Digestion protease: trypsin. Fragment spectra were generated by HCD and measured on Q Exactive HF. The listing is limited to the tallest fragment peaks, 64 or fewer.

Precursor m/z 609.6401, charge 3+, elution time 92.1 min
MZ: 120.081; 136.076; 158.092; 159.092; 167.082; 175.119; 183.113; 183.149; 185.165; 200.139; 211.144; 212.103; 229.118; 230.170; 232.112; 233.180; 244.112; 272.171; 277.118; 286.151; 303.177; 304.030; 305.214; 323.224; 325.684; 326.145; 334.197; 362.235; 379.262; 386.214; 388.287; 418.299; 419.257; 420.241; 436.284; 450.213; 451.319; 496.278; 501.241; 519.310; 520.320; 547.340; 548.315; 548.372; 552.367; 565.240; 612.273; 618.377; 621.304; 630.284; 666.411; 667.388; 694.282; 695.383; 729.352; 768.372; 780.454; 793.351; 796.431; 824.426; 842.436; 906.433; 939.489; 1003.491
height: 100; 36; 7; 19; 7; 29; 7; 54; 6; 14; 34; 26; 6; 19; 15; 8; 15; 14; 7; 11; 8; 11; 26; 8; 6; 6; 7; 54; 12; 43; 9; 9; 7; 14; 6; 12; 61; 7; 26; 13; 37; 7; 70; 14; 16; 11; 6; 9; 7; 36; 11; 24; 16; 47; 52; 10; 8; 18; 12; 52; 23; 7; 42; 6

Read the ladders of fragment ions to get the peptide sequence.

The precursor sits at m/z 609.6401 with charge 3+, so the neutral mass is 1825.898 Da.

y-ion series, C-terminus onward, starting at 19.018 (water plus a proton):
y1 175.119: +156.101 = R
y2 303.177: +128.058 = Q
y3 450.213: +147.036 = M(+15.99)
y4 565.240: +115.027 = D
y5 694.282: +129.042 = E
y6 793.351: +99.069 = V
y7 906.433: +113.082 = L/I
y8 1003.491: +97.058 = P
Mass difference, last y ion to MH+: 823.41 = a gap, not read here

From the N-terminus, the b series, with one proton (1.007) as its origin:
b1 362.235: +361.228 = G with the terminal +304.21
b2 548.315: +186.080 = W
b3 695.383: +147.068 = F
b4 824.426: +129.043 = E

[TMTpro]-GWFEPLVEDM[Oxidation]QR, calculated mass 1825.899 Da, is the peptide that was matched. Caveat: nothing in these steps tells L from I.

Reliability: high
Assignments:
y1 175.119
y2 303.177
y3 450.213
y4 565.240
y5 694.282
y6 793.351
y7 906.433
y8 1003.491
b1 362.235
b2 548.315
b3 695.383
b4 824.426
y1-NH3 158.092
y2-NH3 286.151
y3-CH4SO 386.214
y4-CH4SO 501.241
y5-CH4SO 630.284
y6-CH4SO 729.352
y7-CH4SO 842.436
y8-CH4SO 939.489
a2 520.320
a3 667.388
a4 796.431
Imm-F 120.081
Imm-W 159.092
cleaved tag 305.214